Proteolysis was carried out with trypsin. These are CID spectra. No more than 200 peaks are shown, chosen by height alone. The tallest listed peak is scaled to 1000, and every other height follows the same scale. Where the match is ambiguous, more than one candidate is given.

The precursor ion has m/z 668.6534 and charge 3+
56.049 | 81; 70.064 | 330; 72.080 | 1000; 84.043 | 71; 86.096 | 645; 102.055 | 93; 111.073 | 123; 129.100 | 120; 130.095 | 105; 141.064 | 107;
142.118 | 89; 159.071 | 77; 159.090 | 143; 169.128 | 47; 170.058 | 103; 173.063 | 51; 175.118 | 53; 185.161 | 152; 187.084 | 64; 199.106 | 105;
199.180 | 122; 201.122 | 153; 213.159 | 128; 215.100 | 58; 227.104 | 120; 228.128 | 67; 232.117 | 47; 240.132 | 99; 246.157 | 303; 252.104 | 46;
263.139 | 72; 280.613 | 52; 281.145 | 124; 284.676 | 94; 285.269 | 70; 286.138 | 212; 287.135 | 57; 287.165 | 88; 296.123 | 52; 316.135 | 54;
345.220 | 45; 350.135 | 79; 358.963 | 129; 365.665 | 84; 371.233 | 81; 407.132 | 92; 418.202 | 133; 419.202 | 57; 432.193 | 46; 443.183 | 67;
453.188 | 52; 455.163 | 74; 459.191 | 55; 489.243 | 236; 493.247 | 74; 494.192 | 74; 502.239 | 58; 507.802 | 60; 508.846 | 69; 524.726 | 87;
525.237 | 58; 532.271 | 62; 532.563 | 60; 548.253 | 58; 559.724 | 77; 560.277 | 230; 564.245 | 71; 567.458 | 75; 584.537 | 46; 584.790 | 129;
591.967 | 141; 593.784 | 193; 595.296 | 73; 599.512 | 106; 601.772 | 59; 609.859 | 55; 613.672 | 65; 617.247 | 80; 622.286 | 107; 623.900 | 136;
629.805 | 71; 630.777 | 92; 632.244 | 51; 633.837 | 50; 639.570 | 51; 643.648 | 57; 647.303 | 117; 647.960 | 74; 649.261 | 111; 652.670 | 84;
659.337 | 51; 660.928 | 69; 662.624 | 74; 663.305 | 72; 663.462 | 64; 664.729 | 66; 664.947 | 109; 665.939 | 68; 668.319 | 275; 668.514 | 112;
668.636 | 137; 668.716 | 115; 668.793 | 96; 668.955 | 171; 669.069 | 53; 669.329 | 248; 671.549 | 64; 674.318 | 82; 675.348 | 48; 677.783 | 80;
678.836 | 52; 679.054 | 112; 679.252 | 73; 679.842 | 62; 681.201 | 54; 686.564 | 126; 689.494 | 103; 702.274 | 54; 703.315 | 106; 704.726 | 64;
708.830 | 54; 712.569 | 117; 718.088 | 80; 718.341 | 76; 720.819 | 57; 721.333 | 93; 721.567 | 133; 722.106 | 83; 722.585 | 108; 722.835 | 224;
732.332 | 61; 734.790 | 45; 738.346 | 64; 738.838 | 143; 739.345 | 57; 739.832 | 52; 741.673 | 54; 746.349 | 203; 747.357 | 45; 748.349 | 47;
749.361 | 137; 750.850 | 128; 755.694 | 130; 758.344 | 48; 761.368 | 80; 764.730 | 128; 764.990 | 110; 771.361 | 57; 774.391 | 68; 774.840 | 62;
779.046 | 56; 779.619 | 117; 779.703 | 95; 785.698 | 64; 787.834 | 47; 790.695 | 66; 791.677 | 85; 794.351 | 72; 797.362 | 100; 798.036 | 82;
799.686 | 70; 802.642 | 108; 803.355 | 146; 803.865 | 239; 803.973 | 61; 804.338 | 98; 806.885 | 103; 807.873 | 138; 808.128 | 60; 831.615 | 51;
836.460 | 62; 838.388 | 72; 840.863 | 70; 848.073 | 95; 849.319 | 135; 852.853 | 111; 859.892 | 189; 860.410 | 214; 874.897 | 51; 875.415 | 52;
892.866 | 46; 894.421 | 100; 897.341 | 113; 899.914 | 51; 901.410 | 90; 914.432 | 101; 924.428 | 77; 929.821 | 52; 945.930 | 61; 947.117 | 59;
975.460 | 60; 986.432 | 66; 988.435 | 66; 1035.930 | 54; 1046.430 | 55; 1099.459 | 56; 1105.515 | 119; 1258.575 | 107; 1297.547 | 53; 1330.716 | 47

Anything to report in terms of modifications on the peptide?
Modifications to report: none.

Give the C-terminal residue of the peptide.
Arginine (R)

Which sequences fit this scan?
ADVIEAYHMVEWAAGDAR (confidence 0.99)

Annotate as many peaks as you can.
ion	m/z
y1	175.118
y2	246.157
y4	418.202
y5	489.243
y6	560.277
y7	746.349
y8	875.415
y10	1105.515
y12++	703.315
y13++	738.838
y14++	803.355
y15++	859.892
b3	286.138
b11	1258.575
b12++	722.835
b13++	758.344
y14-H2O++	794.351
V immonium	72.080
E-H2O immonium	84.043
L/I immonium	86.096
E immonium	102.055
W immonium	159.090
y4 isotope	419.202
y13++ isotope	739.345
y7 isotope	747.357

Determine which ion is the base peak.
The ion observed at m/z 72.080 is V immonium. It represents the immonium ion of valine.